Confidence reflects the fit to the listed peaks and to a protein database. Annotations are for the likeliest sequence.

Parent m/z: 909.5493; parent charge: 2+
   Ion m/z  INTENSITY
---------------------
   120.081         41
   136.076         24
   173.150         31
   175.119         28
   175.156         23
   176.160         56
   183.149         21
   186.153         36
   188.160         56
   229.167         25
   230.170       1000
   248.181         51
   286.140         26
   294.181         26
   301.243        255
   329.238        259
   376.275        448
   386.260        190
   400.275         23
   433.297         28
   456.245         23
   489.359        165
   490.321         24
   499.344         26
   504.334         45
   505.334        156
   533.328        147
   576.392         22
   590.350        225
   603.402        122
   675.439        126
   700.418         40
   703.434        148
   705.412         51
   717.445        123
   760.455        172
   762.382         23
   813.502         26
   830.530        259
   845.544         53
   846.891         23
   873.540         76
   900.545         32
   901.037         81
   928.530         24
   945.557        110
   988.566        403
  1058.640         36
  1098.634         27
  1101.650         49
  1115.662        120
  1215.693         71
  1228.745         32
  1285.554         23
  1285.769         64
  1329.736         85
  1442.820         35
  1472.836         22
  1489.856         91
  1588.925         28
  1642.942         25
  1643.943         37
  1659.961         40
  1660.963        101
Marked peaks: imm(F) 120.081, intact tag 230.170, internal GLD 286.140, a1 301.243, b1 329.238, y1 376.275, b2 386.260, internal LDLN 456.245, y2 489.359, a3 505.334, b3 533.328, b4 590.350, y3 603.402, a5 675.439, y4-NH3 700.418, b5 703.434, y4 717.445, b6 760.455, y5-NH3 813.502, y5 830.530, a7 845.544, b7 873.540, parent-H2O^2+ 900.545, parent-NH3^2+ 901.037, y6-NH3 928.530, y6 945.557, b8 988.566, y7 1058.640, y8-NH3 1098.634, b9 1101.650, y8 1115.662, b10 1215.693, y9 1228.745, y10 1285.769, b11 1329.736, b12 1442.820, y12-NH3 1472.836, y12 1489.856
Candidate: (tmt)-VGFGLGLDLNNLK(tmt) (0.99)
Explained intensity: 86%
Bonds covered: 12 of 12
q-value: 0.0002
Measured neutral mass: 1817.084 Da
Order not fixed by the main ion series: none

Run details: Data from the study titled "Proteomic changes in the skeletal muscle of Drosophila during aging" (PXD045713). The sample under study is from Drosophila melanogaster. Sample details: run type: fraction series; strain: w1118; material: thorax (skeletal muscle), male; mixed conditions: age 1 week and 8 weeks; fraction: 15. The digest was prepared with trypsin. Fragment spectra were generated by HCD and measured on Orbitrap Fusion.